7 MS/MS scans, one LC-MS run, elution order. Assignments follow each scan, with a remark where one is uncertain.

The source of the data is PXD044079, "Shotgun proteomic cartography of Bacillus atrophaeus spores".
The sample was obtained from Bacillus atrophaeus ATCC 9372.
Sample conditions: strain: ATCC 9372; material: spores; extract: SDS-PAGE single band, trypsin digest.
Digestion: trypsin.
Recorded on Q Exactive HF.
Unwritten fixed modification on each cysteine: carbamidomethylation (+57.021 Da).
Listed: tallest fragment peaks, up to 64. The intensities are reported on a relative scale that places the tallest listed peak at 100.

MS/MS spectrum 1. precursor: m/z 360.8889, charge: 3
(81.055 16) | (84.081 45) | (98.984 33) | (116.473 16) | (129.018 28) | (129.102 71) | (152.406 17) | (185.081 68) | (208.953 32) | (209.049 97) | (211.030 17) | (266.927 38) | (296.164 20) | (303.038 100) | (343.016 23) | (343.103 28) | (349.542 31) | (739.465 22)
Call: unassigned

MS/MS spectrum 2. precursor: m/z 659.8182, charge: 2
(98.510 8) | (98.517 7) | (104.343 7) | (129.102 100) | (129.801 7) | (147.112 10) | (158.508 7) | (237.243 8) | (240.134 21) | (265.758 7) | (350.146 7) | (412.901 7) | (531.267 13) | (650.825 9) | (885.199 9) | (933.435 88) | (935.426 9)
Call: none found

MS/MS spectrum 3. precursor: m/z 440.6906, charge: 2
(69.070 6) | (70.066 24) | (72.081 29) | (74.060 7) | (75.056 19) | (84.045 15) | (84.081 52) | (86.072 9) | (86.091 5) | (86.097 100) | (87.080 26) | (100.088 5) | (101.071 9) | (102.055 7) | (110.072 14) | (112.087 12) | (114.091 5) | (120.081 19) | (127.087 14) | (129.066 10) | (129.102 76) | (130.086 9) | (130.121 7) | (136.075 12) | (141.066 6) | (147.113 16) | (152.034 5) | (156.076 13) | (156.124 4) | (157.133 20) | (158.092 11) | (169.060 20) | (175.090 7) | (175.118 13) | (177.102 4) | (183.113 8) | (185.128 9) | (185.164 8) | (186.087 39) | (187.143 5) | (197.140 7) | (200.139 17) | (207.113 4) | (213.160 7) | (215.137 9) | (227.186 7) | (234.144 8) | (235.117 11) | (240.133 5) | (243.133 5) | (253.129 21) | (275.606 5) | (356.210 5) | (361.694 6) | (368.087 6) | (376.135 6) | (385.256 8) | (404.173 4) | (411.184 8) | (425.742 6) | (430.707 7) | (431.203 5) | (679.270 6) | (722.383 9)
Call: unassigned

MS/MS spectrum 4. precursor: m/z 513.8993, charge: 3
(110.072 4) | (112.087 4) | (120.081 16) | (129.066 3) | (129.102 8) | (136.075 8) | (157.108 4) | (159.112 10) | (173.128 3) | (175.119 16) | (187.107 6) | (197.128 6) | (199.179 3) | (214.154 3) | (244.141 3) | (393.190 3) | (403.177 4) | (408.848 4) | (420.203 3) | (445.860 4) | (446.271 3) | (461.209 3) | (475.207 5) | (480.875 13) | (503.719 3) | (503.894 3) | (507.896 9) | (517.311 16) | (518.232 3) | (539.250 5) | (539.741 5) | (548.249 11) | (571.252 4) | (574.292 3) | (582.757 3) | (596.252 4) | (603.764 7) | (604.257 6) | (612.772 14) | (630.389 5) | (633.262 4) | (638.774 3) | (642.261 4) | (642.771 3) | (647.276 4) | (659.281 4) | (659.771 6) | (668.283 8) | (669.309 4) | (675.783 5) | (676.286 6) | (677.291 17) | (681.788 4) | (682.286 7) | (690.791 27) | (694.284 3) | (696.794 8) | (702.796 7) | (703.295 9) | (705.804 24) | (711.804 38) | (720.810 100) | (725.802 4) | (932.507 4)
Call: no confident match

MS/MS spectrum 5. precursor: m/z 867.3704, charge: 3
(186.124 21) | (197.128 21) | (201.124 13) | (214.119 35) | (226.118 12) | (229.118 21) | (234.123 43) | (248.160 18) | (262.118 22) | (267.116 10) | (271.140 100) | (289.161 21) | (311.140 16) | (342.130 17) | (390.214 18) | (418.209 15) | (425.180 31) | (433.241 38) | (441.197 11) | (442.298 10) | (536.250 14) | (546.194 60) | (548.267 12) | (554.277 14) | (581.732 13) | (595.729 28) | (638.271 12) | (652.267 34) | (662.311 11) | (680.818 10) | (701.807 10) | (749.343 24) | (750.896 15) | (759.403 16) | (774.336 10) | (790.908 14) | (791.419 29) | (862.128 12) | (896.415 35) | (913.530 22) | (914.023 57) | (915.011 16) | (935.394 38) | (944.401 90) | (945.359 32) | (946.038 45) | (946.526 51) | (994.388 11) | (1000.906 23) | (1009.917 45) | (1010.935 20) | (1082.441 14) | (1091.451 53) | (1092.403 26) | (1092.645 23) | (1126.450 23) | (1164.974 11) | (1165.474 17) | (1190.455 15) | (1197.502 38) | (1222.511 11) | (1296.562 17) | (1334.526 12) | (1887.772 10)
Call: unassigned

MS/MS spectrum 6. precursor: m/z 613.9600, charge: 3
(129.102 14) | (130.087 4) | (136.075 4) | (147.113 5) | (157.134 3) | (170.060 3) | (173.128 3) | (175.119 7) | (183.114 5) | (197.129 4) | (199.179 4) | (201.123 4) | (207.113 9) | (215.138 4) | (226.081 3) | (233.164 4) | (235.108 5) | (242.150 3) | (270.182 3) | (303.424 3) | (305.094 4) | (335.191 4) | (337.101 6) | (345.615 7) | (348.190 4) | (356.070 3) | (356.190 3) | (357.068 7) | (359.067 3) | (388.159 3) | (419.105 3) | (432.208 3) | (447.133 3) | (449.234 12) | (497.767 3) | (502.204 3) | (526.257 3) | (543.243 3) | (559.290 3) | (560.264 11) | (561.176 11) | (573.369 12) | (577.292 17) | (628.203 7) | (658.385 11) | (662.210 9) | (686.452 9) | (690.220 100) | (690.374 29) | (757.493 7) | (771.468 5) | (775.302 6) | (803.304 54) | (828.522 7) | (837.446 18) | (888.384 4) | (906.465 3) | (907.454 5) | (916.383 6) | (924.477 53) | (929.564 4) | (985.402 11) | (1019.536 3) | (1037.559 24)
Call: no reliable match

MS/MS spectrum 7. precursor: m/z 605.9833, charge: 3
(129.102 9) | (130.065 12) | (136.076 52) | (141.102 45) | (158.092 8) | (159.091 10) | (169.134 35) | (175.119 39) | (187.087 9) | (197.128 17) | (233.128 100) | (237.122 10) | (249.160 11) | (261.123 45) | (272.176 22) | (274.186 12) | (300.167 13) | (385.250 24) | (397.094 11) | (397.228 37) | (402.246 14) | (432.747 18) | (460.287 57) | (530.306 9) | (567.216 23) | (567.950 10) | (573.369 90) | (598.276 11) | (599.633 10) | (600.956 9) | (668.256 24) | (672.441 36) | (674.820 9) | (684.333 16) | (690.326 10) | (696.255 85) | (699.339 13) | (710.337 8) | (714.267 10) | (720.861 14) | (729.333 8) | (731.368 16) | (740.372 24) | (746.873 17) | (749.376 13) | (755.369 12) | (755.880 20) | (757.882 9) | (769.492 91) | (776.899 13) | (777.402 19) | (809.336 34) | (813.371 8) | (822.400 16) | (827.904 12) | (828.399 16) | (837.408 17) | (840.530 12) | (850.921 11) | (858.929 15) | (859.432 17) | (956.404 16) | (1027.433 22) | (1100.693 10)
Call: no peptide assigned